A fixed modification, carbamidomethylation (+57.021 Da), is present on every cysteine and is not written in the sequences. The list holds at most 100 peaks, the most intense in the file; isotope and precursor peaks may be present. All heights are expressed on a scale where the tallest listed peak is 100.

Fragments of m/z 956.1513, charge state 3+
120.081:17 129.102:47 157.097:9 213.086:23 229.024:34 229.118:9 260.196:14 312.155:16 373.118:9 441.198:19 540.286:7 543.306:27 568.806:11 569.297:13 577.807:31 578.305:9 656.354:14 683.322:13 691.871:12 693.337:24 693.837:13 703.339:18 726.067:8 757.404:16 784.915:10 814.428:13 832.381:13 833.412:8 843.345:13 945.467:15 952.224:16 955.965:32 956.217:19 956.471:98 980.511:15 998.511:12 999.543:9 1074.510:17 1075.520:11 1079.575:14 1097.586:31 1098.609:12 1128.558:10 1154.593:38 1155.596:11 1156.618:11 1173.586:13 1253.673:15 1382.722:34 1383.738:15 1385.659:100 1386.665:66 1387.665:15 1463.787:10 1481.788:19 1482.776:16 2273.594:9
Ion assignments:
- 129.102: int. VG-CO
- 157.097: int. VG
- 213.086: int. PD
- 229.118: int. DL
- 260.196: y2
- 312.155: int. VPD
- 373.118: int. CPD
- 441.198: int. EVPD
- 540.286: b11-H2O++
- 543.306: y5
- 568.806: b12-H2O++
- 569.297: b12-NH3++
- 577.807: b12++
- 578.305: b12++ 13C
- 656.354: b6
- 683.322: int. PDVELE
- 691.871: b14++
- 693.337: y12++
- 693.837: y12++ 13C
- 703.339: y6
- 757.404: b7
- 814.428: b8
- 832.381: y7
- 945.467: y8
- 980.511: b10-H2O
- 998.511: b10
- 1074.510: y9
- 1075.520: y9 13C
- 1079.575: b11-H2O
- 1097.586: b11
- 1154.593: b12
- 1155.596: b12 13C
- 1173.586: y10
- 1253.673: b13
- 1382.722: b14
- 1385.659: y12
- 1386.665: y12 13C
- 1387.665: y12 13C2
- 1463.787: b15-H2O
- 1481.788: b15
Top candidate: KLEGDLTGPSVGVEVPDVELECPDAKL
Estimated confidence: 99%
Modifications: only the fixed ones
Molecular formula: C124H204N30O45S
Monoisotopic mass: 2865.4318 Da
Mass error: +0.1 ppm
Explained intensity: 71%
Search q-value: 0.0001
From protein: Neuroblast differentiation-associated protein AHNAK (AHNAK, Q09666)
Protein's organism: Homo sapiens
Residues whose order the peaks leave open: K1-L6, P9-S10, P16-D17, P23-A25, K26-L27

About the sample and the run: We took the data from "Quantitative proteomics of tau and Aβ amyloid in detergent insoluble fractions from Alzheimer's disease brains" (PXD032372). Origin (species): Homo sapiens. Sample conditions: material: frontal cortex; clinical group: Alzheimer's disease. The protease used was Lys-N. Recorded with HCD fragmentation (instrument: Orbitrap Eclipse).